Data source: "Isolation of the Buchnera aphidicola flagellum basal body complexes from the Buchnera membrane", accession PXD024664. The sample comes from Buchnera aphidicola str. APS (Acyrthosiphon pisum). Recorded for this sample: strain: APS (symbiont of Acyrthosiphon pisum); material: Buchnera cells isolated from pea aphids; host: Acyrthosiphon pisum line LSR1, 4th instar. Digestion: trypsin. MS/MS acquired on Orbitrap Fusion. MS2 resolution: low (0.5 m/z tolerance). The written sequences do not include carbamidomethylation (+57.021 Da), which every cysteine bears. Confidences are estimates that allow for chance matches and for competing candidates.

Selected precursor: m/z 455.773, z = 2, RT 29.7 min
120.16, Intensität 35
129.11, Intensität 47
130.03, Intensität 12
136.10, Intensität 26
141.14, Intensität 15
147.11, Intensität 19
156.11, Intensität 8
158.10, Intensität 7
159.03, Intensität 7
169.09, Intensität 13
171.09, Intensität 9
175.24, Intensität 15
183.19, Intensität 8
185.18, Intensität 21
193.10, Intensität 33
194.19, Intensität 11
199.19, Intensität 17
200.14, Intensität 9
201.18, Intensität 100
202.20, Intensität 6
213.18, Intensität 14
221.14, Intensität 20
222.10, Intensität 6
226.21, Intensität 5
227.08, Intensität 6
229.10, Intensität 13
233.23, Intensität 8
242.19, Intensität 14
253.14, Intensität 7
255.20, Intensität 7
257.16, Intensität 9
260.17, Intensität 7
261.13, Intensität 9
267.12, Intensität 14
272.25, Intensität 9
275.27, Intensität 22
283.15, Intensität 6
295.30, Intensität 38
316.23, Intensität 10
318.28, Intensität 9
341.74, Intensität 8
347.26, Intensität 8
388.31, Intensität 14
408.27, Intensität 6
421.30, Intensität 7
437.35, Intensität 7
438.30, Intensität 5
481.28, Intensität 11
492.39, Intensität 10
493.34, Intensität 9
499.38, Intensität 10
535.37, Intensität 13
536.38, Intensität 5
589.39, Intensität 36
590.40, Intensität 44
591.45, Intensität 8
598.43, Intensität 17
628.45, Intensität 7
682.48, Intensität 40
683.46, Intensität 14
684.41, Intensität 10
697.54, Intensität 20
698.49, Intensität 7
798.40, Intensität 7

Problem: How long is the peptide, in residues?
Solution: A total of 7 residues.

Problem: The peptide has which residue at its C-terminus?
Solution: That is lysine (K).

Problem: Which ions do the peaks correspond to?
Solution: {"147.11": "y1 +K", "275.27": "y2 +K", "388.31": "y3 +I", "535.37": "y4 +F", "682.48": "y5 +F", "341.74": "y5(2+)", "229.10": "b2 +DI", "129.11": "y1-H2O", "257.16": "y2-H2O", "201.18": "a2", "120.16": "immonium F", "536.38": "y4+i", "683.46": "y5+i"}

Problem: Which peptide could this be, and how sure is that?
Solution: DIFFIKK, 99%

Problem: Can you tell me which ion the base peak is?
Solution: That peak, m/z 201.18, is a2: the first 2 residues (DI), charge 1+, minus CO.

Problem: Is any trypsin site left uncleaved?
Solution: Count: 1. Location: after K6.